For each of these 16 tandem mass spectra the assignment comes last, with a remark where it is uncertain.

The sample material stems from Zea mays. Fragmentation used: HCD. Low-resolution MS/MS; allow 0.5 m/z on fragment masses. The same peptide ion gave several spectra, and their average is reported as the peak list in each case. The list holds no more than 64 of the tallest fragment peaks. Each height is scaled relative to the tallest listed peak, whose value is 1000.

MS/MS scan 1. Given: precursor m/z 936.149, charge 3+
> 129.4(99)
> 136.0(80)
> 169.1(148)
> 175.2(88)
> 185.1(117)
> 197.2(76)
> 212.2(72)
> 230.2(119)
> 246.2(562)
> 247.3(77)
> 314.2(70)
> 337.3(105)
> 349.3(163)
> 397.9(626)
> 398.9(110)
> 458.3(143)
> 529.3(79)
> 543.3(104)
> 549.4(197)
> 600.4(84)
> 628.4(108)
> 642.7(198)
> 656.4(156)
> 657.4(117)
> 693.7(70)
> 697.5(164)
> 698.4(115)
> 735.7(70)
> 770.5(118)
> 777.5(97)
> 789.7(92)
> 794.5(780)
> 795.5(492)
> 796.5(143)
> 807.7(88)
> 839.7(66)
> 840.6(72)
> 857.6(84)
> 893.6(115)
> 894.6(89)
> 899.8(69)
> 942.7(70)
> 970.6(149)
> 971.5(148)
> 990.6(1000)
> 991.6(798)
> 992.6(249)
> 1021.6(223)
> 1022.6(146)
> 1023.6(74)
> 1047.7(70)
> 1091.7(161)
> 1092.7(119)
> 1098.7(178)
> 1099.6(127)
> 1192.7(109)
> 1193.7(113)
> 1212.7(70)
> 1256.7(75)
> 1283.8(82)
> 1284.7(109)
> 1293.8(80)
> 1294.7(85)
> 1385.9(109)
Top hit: DRASLINSLQN[Deamidated]ATQTTTPVPPAAPDAR
Confidence: uncertain, 45%
Alternative assignments: DRASLINSLQNATQ[Deamidated]TTTPVPPAAPDAR (outside chance, 30%); DRASLINSLQ[Deamidated]NATQTTTPVPPAAPDAR (outside chance, 25%)
The peaks do not settle the modification site.
Peak labels (first sequence): y(10) (990.6), y(10)+i (991.6), y(8) (794.5), y(8)^2 (397.9), y(2) (246.2), y(8)+i (795.5), b(10) (1098.7), y(7) (697.5), y(7)^2 (349.3), y(11) (1091.7), b(6) (656.4), b(9) (970.6), y(4) (458.3), b(10)+i (1099.6), y(11)+i (1092.7), b(7) (770.5), y(9) (893.6), y(12) (1192.7), b(12) (1284.7), a(6) (628.4), b(5) (543.3), y(8)-NH3 (777.5), y(1) (175.2), y(6) (600.4), b(8) (857.6), y(13) (1293.8), y(5) (529.3), a(12) (1256.7), b(8)-NH3 (840.6), a(9) (942.7), b(13)^2 (693.7)

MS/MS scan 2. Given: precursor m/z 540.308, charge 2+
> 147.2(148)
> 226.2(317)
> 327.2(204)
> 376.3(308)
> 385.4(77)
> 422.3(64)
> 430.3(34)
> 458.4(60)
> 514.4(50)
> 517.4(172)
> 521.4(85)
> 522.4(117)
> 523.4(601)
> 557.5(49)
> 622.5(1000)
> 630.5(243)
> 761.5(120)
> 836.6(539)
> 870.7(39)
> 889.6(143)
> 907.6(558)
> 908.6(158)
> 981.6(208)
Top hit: ATATIVFAGTK
Confidence: secure, 99%
Alternative assignments: none close
Elemental formula: C49H82N12O15
Calculated mass: 1078.6023 Da
Intensity explained: 78%
Peak labels: y(6) (622.5), y(5) (523.4), y(9) (907.6), y(8) (836.6), b(3)-H2O (226.2), y(4) (376.3), b(4)-H2O (327.2), y(9)+i (908.6), y(1) (147.2), y(9)-H2O (889.6), b(5) (458.4), b(6) (557.5), a(5) (430.3)

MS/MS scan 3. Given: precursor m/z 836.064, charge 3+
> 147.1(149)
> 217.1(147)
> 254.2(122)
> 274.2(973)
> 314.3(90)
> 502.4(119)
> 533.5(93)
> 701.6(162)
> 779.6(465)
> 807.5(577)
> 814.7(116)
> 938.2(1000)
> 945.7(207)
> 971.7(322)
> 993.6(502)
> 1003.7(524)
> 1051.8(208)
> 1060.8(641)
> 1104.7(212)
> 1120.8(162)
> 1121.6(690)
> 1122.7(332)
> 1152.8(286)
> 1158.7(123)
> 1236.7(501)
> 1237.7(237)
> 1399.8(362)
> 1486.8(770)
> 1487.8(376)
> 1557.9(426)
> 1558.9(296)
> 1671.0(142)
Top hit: AMALNMGM[Oxidation]LASYDQSVELFRDK
Confidence: probable, 90%
Alternative assignments: AMALNM[Oxidation]GMLASYDQSVELFRDK (outside chance, 10%)
The peaks do not settle the modification site.
Elemental formula: C107H172N28O35S3
Calculated mass: 2505.1702 Da
Intensity explained: 90%
Peak labels (first sequence): y(16)^2 (938.2), b(3) (274.2), y(12) (1486.8), y(9) (1121.6), y(18)^2 (1060.8), y(6) (807.5), y(17)^2 (1003.7), y(8) (993.6), y(10) (1236.7), y(13)^2 (779.6), y(13) (1557.9), y(12)+i (1487.8), y(11) (1399.8), y(9)+i (1122.7), b(18)^2 (971.7), y(13)+i (1558.9), y(20)^2 (1152.8), y(10)+i (1237.7), y(9)-NH3 (1104.7), y(18)-H2O^2 (1051.8), y(18)-H2O^3 (701.6), y(1) (147.1), y(14) (1671.0)

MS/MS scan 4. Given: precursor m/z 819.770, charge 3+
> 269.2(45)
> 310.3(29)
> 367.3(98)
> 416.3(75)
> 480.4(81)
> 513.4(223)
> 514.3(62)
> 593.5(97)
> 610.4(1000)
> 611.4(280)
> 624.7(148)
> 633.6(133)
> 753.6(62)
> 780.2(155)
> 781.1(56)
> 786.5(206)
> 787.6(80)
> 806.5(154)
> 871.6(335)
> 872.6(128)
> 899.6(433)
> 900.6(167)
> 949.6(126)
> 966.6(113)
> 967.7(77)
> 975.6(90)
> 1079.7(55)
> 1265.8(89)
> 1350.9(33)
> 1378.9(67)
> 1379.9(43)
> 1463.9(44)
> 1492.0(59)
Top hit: ERPAAFNIPPTALLC[Carbamidomethyl]PVPPPDGK
Confidence: probable, 90%
Alternative assignments: none close
Elemental formula: C112H177N29O31S
Calculated mass: 2456.2886 Da
Intensity explained: 86%
Peak labels: y(6) (610.4), b(8) (899.6), a(8) (871.6), y(6)+i (611.4), y(5) (513.4), b(7) (786.5), b(8)+i (900.6), y(15)^2 (780.2), y(8) (806.5), b(12)-H2O^2 (624.7), b(12)^2 (633.6), y(9)-NH3 (949.6), y(9) (966.6), y(6)-NH3 (593.5), b(12) (1265.8), b(7)+i (787.6), y(4) (416.3), b(13) (1378.9), y(5)+i (514.3), b(14) (1492.0), y(10) (1079.7), b(2)-NH3 (269.2), a(14) (1463.9), b(13)+i (1379.9)

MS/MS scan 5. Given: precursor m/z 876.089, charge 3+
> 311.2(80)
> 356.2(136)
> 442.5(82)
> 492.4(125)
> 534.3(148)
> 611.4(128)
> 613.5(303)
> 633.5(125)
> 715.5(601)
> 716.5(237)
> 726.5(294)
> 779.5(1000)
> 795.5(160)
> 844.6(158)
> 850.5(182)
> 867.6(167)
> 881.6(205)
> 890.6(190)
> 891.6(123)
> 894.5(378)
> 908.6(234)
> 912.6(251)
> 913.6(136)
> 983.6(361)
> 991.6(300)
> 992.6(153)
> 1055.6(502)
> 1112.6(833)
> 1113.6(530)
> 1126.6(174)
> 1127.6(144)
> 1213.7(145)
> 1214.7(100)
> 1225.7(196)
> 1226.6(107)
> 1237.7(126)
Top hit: AFHEQLSVAEITSSAFEPASM[Oxidation]MVK
Confidence: uncertain, 50%
Alternative assignments: AFHEQLSVAEITSSAFEPASMM[Oxidation]VK (uncertain, 50%)
The peaks do not settle the modification site.
Source protein: Tubulin alpha-3 chain (TUBA3, P22275)
Peak labels (first sequence): y(7) (779.5), b(10) (1112.6), b(10)+i (1113.6), y(9) (1055.6), b(8)-H2O (894.5), b(9) (983.6), b(5) or b(11)^2 (613.5), b(6) (726.5), b(8) (912.6), y(8) (908.6), b(11) (1225.7), y(8)-H2O (890.6), y(10) (1126.6), b(7)-H2O (795.5), y(11) (1213.7), y(10)+i (1127.6), b(8)+i (913.6), b(3) (356.2), y(5) (611.4), b(9)^2 (492.4), y(8)-H2O+i (891.6), b(11)+i (1226.6), y(11)+i (1214.7)

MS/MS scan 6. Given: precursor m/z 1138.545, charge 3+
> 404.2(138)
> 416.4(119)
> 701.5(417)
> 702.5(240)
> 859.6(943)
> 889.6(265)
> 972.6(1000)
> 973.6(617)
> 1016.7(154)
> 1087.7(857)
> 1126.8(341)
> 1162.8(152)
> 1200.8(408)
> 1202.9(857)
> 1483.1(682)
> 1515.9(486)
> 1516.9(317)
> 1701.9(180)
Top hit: FAGSSSISSADLFGRNDADNSNLDLSAADLINR
Confidence: probable, 90%
Alternative assignments: none close
Elemental formula: C142H225N43O55
Calculated mass: 3412.6131 Da
Intensity explained: 86%
Peak labels: y(9) (972.6), y(8) (859.6), y(10) (1087.7), y(22)^2 (1202.9), y(28)^2 (1483.1), y(9)+i (973.6), y(14) (1515.9), y(6) (701.5), y(11) (1200.8), y(14)+i (1516.9), y(6)+i (702.5), y(16) (1701.9)

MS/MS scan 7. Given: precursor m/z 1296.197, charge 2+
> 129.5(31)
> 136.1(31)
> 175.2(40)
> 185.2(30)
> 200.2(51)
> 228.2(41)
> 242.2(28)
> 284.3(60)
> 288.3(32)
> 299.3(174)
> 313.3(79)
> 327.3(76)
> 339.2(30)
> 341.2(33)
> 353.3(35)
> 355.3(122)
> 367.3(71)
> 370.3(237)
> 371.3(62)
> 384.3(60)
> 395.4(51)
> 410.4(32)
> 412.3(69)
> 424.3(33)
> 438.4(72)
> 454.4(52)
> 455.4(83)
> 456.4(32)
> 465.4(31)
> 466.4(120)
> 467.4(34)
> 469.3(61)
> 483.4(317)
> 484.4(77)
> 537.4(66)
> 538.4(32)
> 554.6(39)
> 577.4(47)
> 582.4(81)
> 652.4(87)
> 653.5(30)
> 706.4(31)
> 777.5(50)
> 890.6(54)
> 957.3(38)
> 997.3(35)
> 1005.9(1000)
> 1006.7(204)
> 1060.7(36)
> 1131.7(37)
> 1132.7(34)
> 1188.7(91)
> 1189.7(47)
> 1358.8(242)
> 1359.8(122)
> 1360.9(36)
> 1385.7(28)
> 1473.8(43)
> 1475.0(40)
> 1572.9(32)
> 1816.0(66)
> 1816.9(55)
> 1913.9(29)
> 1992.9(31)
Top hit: AVQALVPPGSVVDGLGAAVLAEC[Carbamidomethyl]EIR
Confidence: secure, 99%
Alternative assignments: none close
Elemental formula: C113H191N31O36S
Calculated mass: 2590.3789 Da
Intensity explained: 66%
Peak labels: y(20)^2 (1005.9), b(5) (483.4), y(13) (1358.8), b(4) (370.3), b(3) (299.3), y(13)+i (1359.8), b(5)-NH3 (466.4), y(11) (1188.7), a(5) (455.4), b(6) (582.4), b(5)+i (484.4), y(18) (1816.0), b(4)+i (371.3), y(18)+i (1816.9), y(7) (890.6), y(6) (777.5), y(4) (577.4), y(11)+i (1189.7), y(14) (1473.8), y(14)+i (1475.0), y(1) (175.2), a(6) (554.6), y(19)^2 (957.3), y(10) (1131.7), y(9) (1060.7), b(4)-NH3 (353.3), b(5)-NH3+i (467.4), y(2) (288.3), y(15) (1572.9), b(5)-H2O (465.4), y(5) (706.4)

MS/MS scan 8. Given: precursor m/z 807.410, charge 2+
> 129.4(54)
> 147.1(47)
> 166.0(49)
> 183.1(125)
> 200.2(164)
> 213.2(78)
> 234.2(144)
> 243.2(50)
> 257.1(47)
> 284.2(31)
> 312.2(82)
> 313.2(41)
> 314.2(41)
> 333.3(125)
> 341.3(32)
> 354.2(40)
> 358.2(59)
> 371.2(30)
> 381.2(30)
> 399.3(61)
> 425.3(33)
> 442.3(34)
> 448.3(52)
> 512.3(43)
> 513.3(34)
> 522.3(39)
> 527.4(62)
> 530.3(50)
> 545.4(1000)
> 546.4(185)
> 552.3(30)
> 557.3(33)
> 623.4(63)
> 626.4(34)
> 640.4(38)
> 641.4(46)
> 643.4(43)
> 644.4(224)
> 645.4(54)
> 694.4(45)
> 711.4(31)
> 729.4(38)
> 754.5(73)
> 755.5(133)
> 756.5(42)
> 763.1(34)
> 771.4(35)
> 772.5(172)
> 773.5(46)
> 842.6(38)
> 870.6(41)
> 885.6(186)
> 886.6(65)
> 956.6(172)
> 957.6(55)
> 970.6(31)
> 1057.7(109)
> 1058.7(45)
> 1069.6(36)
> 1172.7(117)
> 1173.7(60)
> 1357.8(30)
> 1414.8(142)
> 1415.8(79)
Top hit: AQGGQDTAIQVPDVSK
Confidence: secure, 99%
Alternative assignments: none close
Elemental formula: C67H112N20O26
Calculated mass: 1612.8057 Da
Intensity explained: 78%
Peak labels: y(5) (545.4), y(6) (644.4), y(8) (885.6), y(5)+i (546.4), y(9) (956.6), y(7) (772.5), b(2) (200.2), y(2) (234.2), y(14) (1414.8), y(7)-NH3 (755.5), b(2)-NH3 (183.1), y(3) (333.3), y(11) (1172.7), y(10) (1057.7), y(14)+i (1415.8), y(7)-H2O (754.5), y(8)+i (886.6), y(5)-H2O (527.4), y(11)+i (1173.7), y(9)+i (957.6), y(6)+i (645.4), y(4) (448.3), b(3) (257.1), y(1) (147.1), y(7)+i (773.5), y(10)+i (1058.7), y(7)-NH3+i (756.5), b(4) (314.2), b(8) (729.4), b(9) (842.6), b(7)-H2O (640.4), b(11) (1069.6), y(6)-H2O (626.4), b(5) (442.3), b(6) (557.3), b(5)-NH3 (425.3), b(10) (970.6), b(8)-H2O (711.4), y(13) (1357.8)

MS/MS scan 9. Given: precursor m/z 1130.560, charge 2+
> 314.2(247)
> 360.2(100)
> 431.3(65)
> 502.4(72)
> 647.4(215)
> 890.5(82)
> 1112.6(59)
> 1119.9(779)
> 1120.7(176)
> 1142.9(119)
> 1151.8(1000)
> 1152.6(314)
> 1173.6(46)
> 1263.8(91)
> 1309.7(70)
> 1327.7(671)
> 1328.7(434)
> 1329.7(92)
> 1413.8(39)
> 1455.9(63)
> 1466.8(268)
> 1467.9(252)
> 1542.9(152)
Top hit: ATVAM[Oxidation]DISKPTPAASGDEAAAAAK
Confidence: probable, 90%
Alternative assignments: none close
Elemental formula: C94H158N26O36S
Calculated mass: 2259.1053 Da
Intensity explained: 33%
Peak labels: y(15) (1327.7), y(15)+i (1328.7), y(17) (1542.9), y(4) (360.2), y(10) (890.5), y(6) (502.4), y(15)-H2O (1309.7), y(5) (431.3), y(16) (1455.9), y(13)-NH3 (1112.6)

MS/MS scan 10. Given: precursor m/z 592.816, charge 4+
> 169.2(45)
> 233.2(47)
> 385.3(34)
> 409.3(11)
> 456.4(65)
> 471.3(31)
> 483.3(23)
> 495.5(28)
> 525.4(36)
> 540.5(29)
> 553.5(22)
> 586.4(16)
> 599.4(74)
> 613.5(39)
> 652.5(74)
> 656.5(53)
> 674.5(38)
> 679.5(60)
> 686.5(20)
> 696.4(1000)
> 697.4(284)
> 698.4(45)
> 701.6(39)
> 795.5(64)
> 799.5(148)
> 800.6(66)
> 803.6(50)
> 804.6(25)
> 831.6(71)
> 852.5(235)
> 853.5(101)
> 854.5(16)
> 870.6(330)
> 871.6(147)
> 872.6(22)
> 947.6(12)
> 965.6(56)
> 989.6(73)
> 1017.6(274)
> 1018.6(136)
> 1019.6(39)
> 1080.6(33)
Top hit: ADLRPVFAFLSADLGVPESAHR
Confidence: secure, 99%
Alternative assignments: none close
Elemental formula: C107H166N30O31
Calculated mass: 2367.2335 Da
Intensity explained: 81%
Peak labels: y(6) (696.4), b(8) (870.6), y(6)+i (697.4), b(9) (1017.6), y(8) (852.5), b(7) (799.5), b(8)+i (871.6), b(9)+i (1018.6), b(6) (652.5), y(5) (599.4), a(9) (989.6), b(7)+i (800.6), b(4) (456.4), y(7) (795.5), y(6)-NH3 (679.5), y(9) (965.6), b(2)-H2O (169.2), a(5) (525.4), y(10) (1080.6), y(9)^2 (483.3), b(5) (553.5)

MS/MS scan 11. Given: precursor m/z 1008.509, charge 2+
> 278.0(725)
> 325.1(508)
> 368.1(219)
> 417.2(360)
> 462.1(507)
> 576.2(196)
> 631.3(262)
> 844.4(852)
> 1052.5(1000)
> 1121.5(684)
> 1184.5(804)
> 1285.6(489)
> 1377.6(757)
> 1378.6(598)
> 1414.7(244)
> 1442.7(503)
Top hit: AIYNLGTVLYGLAEDTM[Oxidation]R
Confidence: uncertain, 60%
Alternative assignments: none close
Peak labels: y(10) (1184.5), b(4) (462.1)

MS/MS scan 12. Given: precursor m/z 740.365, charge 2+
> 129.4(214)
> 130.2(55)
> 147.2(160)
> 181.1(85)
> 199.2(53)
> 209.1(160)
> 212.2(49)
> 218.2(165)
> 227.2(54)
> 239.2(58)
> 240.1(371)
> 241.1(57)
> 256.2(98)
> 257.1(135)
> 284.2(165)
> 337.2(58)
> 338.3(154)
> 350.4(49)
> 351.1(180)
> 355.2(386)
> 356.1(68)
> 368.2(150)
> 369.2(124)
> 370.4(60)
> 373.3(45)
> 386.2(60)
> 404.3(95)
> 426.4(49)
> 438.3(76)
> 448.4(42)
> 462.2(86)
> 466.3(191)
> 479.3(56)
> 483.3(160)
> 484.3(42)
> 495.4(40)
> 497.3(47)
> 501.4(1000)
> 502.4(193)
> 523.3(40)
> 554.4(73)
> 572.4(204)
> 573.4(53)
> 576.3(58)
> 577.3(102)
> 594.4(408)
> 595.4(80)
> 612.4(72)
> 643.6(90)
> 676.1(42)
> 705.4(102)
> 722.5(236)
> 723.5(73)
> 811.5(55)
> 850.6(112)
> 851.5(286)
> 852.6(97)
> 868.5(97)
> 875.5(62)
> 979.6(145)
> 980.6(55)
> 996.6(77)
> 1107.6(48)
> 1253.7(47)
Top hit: EPEQQQPAAPWAK
Confidence: secure, 99%
Alternative assignments: none close
Elemental formula: C66H98N18O21
Calculated mass: 1478.7154 Da
Intensity explained: 57%
Peak labels: y(4) (501.4), b(5)-H2O (594.4), y(8)-NH3 (851.5), b(6)-H2O or y(7)-H2O (722.5), y(5) (572.4), y(4)+i (502.4), b(4)-H2O (466.3), y(2) (218.2), b(2)-H2O (209.1), y(4)-H2O (483.3), y(1) (147.2), b(3)-H2O (338.3), b(9) or y(9)-NH3 (979.6), y(8)-H2O (850.6), y(8) (868.5), y(8)-NH3+i (852.6), y(3) (404.3), y(6) (643.6), b(5)-H2O+i (595.4), y(9) (996.6), b(5) (612.4), y(3)-H2O (386.2), y(1)-NH3 (130.2), b(2) (227.2), a(2) (199.2), y(5)+i (573.4), y(10)-NH3 (1107.6), y(11) (1253.7), y(12)^2 (676.1)

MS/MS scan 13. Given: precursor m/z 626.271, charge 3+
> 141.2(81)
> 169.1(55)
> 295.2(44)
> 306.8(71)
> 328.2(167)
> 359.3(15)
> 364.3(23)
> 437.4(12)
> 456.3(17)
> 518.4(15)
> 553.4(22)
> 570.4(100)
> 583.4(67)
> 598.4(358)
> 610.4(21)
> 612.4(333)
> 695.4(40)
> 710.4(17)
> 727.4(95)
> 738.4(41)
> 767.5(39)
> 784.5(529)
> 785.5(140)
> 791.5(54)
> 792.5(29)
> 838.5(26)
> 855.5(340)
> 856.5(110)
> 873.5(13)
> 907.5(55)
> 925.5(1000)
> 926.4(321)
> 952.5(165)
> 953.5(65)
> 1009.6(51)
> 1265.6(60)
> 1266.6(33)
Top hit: DRYYPDDPAGDYHHR
Confidence: secure, 99%
Alternative assignments: none close
Elemental formula: C82H109N25O27
Calculated mass: 1875.7925 Da
Intensity explained: 85%
Source protein: Beta-fructofuranosidase, cell wall isozyme (P49174)
Peak labels: b(7) (925.5), y(6) (784.5), b(4) (598.4), y(7) (855.5), y(4) (612.4), b(7)+i (926.4), y(8) (952.5), y(6)+i (785.5), y(7)+i (856.5), a(4) (570.4), y(5) (727.4), y(4)^2 (306.8), y(8)+i (953.5), b(11) (1265.6), b(7)-H2O (907.5), y(2)-NH3 (295.2), b(5) (695.4), y(6)-NH3 (767.5), b(11)+i (1266.6), y(7)-NH3 (838.5), y(5)^2 (364.3)

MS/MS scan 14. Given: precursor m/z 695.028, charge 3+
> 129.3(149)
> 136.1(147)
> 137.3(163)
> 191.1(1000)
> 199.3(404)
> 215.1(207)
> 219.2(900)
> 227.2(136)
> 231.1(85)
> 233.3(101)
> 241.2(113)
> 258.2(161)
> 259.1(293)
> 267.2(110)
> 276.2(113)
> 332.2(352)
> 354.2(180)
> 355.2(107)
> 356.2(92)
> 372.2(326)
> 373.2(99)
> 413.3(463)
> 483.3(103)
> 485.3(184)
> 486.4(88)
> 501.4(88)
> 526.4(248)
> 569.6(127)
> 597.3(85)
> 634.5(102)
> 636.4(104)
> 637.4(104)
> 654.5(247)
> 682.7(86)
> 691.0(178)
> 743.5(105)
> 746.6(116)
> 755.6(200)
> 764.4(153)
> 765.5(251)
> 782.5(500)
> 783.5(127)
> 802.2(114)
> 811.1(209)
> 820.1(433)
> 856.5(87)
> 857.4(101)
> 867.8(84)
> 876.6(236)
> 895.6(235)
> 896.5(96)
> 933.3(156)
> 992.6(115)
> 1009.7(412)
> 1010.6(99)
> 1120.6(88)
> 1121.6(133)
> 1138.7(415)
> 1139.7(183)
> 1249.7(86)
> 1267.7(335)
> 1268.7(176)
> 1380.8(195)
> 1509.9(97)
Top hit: AFLIEELEENIQQLHEK
Confidence: secure, 99%
Alternative assignments: none close
Elemental formula: C93H147N23O31
Calculated mass: 2082.0633 Da
Intensity explained: 69%
Peak labels: a(2) (191.1), b(2) (219.2), y(6) (782.5), y(3) (413.3), y(13)^2 (820.1), y(9) (1138.7), y(8) (1009.7), b(3) (332.2), y(10) (1267.7), y(6)-NH3 (765.5), y(4) (526.4), y(5) (654.5), y(14)^2 (876.6), y(7) (895.6), y(13)-H2O^2 (811.1), y(12)^2 (755.6), y(11) (1380.8), y(9)+i (1139.7), y(11)^2 (691.0), y(10)+i (1268.7), y(2)-H2O (258.2), y(15)^2 (933.3), y(6)-H2O (764.4), y(9)-NH3 (1121.6), y(6)+i (783.5), y(12)-H2O^2 (746.6), y(8)-NH3 (992.6), y(2) (276.2), y(5)-NH3 (637.4), y(5)-H2O (636.4), y(10)^2 (634.5), y(8)+i (1010.6), y(12) (1509.9), y(7)+i (896.5), y(9)-H2O (1120.6), y(10)-H2O (1249.7)

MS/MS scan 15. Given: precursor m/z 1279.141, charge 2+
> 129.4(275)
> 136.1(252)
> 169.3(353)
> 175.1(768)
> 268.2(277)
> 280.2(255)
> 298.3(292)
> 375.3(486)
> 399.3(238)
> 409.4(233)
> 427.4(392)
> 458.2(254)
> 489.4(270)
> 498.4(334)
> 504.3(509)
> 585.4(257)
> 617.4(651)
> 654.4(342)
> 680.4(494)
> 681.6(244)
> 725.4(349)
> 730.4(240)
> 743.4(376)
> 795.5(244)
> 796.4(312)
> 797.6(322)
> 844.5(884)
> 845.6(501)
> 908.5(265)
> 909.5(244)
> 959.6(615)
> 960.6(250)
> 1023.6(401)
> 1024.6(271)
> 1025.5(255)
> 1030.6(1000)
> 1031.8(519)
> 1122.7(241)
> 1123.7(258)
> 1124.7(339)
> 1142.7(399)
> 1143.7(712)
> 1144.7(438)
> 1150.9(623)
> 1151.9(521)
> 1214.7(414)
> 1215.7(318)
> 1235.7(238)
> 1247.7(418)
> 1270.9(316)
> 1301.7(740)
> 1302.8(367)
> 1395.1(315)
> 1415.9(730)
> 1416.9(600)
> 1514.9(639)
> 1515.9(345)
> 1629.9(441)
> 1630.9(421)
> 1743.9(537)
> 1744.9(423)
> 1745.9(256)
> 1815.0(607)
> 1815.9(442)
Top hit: APVTESSAANDVNSALADNILETVR
Confidence: secure, 99%
Alternative assignments: none close
Elemental formula: C106H177N31O42
Calculated mass: 2556.2667 Da
Intensity explained: 67%
Peak labels: y(9) (1030.6), y(7) (844.5), y(1) (175.1), y(12) (1301.7), y(13) (1415.9), y(10) (1143.7), y(5) (617.4), y(14) (1514.9), y(8) (959.6), y(17) (1815.0), y(13)+i (1416.9), y(16) (1743.9), y(9)+i (1031.8), y(4) (504.3), y(7)+i (845.6), y(3) (375.3), y(17)+i (1815.9), y(15) (1629.9), y(10)+i (1144.7), y(16)+i (1744.9), y(15)+i (1630.9), y(11) (1214.7), b(12) (1142.7), b(8) (743.4), y(12)+i (1302.8), b(2) (169.3), b(8)-H2O (725.4), y(14)+i (1515.9), b(7)-H2O (654.4), b(5) (498.4), y(11)+i (1215.7), b(9)-H2O (796.4), b(3) (268.2), b(6) (585.4), y(8)+i (960.6), y(6) (730.4)

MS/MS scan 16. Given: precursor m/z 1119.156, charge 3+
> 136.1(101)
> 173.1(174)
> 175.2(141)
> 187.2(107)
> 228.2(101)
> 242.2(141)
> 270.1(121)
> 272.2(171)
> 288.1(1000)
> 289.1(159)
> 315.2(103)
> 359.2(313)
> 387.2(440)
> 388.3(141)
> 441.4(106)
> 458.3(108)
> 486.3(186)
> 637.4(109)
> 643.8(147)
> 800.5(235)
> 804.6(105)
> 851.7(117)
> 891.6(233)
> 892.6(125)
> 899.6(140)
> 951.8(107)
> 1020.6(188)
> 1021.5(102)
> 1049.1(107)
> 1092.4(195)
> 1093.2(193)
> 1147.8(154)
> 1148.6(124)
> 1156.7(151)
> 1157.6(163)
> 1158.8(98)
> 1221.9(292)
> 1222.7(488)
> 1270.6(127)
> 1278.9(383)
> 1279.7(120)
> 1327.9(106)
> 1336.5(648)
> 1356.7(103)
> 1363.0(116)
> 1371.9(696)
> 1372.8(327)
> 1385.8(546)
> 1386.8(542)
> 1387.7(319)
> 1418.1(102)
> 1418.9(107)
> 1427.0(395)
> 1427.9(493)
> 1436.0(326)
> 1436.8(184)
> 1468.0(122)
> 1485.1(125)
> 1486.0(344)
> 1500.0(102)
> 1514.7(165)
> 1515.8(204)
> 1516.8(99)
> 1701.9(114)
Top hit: DGDVVQADIMQSN[Deamidated]SGHWEPMHESWGSIWR
Confidence: favoured, 80%
Alternative assignments: DGDVVQADIMQ[Deamidated]SNSGHWEPMHESWGSIWR (outside chance, 15%)
The peaks do not settle the modification site.
Peak labels (first sequence): b(3) (288.1), y(23)^2 (1371.9), y(22)^2 (1336.5), y(11) (1385.8), y(11)+i (1386.8), b(4) (387.2), y(21)^2 (1278.9), y(24)^2 (1436.0), y(20)^2 (1221.9), b(8) (800.5), y(7) (891.6), y(18)^2 (1092.4), y(8) (1020.6), b(5) (486.3), b(2) (173.1), y(12) (1514.7), y(9) (1157.6), y(19)-H2O^2 (1147.8), y(19)^2 (1156.7), y(1) (175.2), b(4)+i (388.3), y(25)^2 (1485.1), y(7)+i (892.6), b(3)-H2O (270.1), a(5) (458.3), y(17)^2 (1049.1), y(6) (804.6), b(13)-H2O (1356.7), y(8)+i (1021.5), y(9)+i (1158.8)